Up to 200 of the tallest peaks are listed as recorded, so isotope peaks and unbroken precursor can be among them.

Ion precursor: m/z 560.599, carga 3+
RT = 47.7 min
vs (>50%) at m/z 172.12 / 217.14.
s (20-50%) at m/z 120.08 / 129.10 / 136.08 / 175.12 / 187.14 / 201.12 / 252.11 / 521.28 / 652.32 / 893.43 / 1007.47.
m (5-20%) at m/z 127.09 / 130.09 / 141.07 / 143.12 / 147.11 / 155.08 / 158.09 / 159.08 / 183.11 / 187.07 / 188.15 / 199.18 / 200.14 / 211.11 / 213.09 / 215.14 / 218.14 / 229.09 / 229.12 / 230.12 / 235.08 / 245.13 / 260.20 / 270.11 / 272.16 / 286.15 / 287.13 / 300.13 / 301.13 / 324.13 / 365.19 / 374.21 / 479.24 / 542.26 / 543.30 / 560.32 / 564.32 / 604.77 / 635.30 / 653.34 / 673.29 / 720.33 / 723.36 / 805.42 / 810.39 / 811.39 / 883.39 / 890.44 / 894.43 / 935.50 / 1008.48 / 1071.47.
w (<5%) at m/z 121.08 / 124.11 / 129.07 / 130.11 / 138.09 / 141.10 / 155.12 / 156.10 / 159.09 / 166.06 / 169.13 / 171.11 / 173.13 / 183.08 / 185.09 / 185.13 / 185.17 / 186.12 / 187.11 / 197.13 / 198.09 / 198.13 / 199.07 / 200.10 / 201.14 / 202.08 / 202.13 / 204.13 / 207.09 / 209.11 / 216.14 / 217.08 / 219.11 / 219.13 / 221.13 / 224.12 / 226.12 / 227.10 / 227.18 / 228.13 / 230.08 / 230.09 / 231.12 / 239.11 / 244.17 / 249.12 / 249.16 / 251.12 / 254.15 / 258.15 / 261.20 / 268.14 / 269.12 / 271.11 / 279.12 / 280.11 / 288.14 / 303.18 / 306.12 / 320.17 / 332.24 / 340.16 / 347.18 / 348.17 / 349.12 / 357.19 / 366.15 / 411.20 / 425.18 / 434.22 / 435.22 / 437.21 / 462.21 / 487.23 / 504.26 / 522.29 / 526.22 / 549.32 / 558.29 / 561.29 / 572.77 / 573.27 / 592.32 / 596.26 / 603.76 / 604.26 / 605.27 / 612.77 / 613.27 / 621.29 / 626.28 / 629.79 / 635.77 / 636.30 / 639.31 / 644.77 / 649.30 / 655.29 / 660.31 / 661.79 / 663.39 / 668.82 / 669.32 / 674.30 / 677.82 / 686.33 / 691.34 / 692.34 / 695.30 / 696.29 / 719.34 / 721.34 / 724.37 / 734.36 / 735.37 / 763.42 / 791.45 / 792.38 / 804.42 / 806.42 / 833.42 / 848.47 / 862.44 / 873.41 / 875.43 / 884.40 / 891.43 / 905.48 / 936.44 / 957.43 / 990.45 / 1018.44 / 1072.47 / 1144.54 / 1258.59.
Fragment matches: imm F (120.08) | imm F isotope (121.08) | y(1)-NH3 (158.09) | y(1) (175.12) | a(2) (217.14) | a(2) isotope (218.14) | b(2) (245.13) | y(2)-NH3 (286.15) | y(2) (303.18) | y(3)-NH3 (357.19) | internal INH (365.19) | internal NHN (366.15) | y(3) (374.21) | internal INHN (479.24) | y(4)-NH3 (504.26) | y(4) (521.28) | y(4) isotope (522.29) | y(10)-CH4SO 2+ (572.77) | y(10)-CH4SO 2+ isotope (573.27) | y(10) 2+ (604.77) | y(10) 2+ isotope (605.27) | y(11)-CH4SO 2+ (629.79) | y(5)-NH3 (635.30) | y(5)-NH3 isotope (636.30) | y(5) (652.32) | y(11) 2+ (661.79) | b(6) (723.36) | b(6) isotope (724.37) | y(7)-H2O (792.38) | y(7) (810.39) | y(7) isotope (811.39) | y(8)-CH4SO (893.43) | y(8)-CH4SO isotope (894.43) | b(8) (957.43) | y(9)-CH4SO (1007.47) | y(9)-CH4SO isotope (1008.48) | y(9) (1071.47) | y(9) isotope (1072.47) | y(10)-CH4SO (1144.54)
Proposed peptides:
- MIINHNM[+15.9949]SAMFAQR	secure, 99%
Modifications: oxidation on M7
Calculated monoisotopic mass: 1678.7742 Da
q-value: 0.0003
Measured neutral mass: 1678.775 Da
Order taken from the database: M1-I2

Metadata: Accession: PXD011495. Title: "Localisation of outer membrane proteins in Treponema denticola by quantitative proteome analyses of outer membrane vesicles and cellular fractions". Origin (species): Treponema denticola ATCC 35405. Label-free proteomics of Treponema denticola outer membrane vesicles and cellular fractions to localise outer membrane proteins and lipoproteins. Whole cell samples are compared with other fractions across replicates. Sample details: strain: ATCC 35405. Proteolytic enzyme: trypsin. Mass spectrometer Q Exactive, fragmentation HCD.